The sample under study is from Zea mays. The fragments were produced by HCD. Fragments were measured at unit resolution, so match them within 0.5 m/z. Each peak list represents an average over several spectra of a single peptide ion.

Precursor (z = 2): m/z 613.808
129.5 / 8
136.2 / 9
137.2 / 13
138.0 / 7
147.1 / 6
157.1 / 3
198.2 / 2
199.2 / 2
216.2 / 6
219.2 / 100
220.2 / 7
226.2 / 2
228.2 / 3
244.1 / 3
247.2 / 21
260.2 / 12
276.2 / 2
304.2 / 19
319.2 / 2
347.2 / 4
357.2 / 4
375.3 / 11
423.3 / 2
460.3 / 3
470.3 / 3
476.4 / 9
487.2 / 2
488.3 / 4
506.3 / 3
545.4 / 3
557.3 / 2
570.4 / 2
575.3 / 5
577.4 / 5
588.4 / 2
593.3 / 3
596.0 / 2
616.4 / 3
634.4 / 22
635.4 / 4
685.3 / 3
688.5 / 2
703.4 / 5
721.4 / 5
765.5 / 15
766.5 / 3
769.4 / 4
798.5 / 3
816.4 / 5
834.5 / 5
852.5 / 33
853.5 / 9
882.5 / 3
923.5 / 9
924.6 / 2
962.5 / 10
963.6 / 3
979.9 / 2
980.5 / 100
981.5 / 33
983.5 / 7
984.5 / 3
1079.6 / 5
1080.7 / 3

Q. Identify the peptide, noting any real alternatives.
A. FVGASMGTTDLK (prob. 0.99)

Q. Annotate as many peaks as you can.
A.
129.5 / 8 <unassigned>
136.2 / 9 <unassigned>
137.2 / 13 <unassigned>
138.0 / 7 <unassigned>
147.1 / 6 <y1>
157.1 / 3 <unassigned>
198.2 / 2 <unassigned>
199.2 / 2 <unassigned>
216.2 / 6 <unassigned>
219.2 / 100 <a2>
220.2 / 7 <unassigned>
226.2 / 2 <unassigned>
228.2 / 3 <unassigned>
244.1 / 3 <unassigned>
247.2 / 21 <b2>
260.2 / 12 <y2>
276.2 / 2 <a3>
304.2 / 19 <b3>
319.2 / 2 <unassigned>
347.2 / 4 <a4>
357.2 / 4 <unassigned>
375.3 / 11 <b4 or y3>
423.3 / 2 <unassigned>
460.3 / 3 <unassigned>
470.3 / 3 <unassigned>
476.4 / 9 <y4>
487.2 / 2 <unassigned>
488.3 / 4 <unassigned>
506.3 / 3 <unassigned>
545.4 / 3 <unassigned>
557.3 / 2 <unassigned>
570.4 / 2 <unassigned>
575.3 / 5 <b6-18>
577.4 / 5 <y5>
588.4 / 2 <unassigned>
593.3 / 3 <b6>
596.0 / 2 <unassigned>
616.4 / 3 <y6-18>
634.4 / 22 <y6>
635.4 / 4 <y6 M+1>
685.3 / 3 <unassigned>
688.5 / 2 <unassigned>
703.4 / 5 <unassigned>
721.4 / 5 <unassigned>
765.5 / 15 <y7>
766.5 / 3 <y7 M+1>
769.4 / 4 <unassigned>
798.5 / 3 <unassigned>
816.4 / 5 <unassigned>
834.5 / 5 <unassigned>
852.5 / 33 <y8>
853.5 / 9 <y8 M+1>
882.5 / 3 <unassigned>
923.5 / 9 <y9>
924.6 / 2 <y9 M+1>
962.5 / 10 <y10-18>
963.6 / 3 <unassigned>
979.9 / 2 <unassigned>
980.5 / 100 <y10>
981.5 / 33 <y10 M+1>
983.5 / 7 <unassigned>
984.5 / 3 <unassigned>
1079.6 / 5 <y11>
1080.7 / 3 <unassigned>

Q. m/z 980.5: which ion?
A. Identity of m/z 980.5: y10 - the last 10 residues (GASMGTTDLK), charge 1+.

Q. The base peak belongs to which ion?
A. The peak at m/z 219.2 is the ion a2, which here means the first 2 residues (FV), charge 1+, minus CO.